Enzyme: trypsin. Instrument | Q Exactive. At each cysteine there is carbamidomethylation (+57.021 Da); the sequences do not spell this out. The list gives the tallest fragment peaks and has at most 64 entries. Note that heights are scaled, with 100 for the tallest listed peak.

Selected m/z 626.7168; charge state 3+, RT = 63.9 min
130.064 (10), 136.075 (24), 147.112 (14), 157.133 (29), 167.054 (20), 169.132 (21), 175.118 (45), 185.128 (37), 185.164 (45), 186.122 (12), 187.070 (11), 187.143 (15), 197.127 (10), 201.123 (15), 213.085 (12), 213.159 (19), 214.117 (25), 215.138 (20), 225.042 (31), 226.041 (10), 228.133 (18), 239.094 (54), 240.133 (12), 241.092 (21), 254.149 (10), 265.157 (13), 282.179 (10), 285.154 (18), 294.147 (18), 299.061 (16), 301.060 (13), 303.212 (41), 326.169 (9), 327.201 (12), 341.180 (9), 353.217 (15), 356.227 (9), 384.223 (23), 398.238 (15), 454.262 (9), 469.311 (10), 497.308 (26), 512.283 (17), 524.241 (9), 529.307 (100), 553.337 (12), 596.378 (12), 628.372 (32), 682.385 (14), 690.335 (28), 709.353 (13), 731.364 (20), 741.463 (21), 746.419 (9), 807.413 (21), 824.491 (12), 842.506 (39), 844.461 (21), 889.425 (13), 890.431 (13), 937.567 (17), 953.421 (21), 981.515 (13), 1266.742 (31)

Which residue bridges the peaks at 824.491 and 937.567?
The gap comes to 113.076. The residue that fits is leucine or isoleucine (L/I), residue mass 113.084.

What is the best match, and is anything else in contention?
  LALSVKPDLVTLVPEKR - confident, 99%

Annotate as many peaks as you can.
157.133 a_2 | 175.118 y_1 | 185.128 b_2 | 265.157 y_4++ | 303.212 y_2 | 326.169 internal-PDL | 341.180 internal-KPD | 454.262 internal-KPDL | 512.283 y_4-NH3 | 529.307 y_4 | 628.372 y_5 | 741.463 y_6 | 824.491 b_8 | 842.506 y_7 | 937.567 b_9 | 1266.742 y_11

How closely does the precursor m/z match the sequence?
The deviation from the calculated m/z of 626.7189 is -3.4 ppm.

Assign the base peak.
That's y_4 at m/z 529.307, in other words the last 4 residues (PEKR), charge 1+.

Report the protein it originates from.
Pyridoxine 5'-phosphate synthase (pdxJ, A0A0K2GIY9), residues 80 to 96.

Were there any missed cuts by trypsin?
Number missed: 1, directly after K16.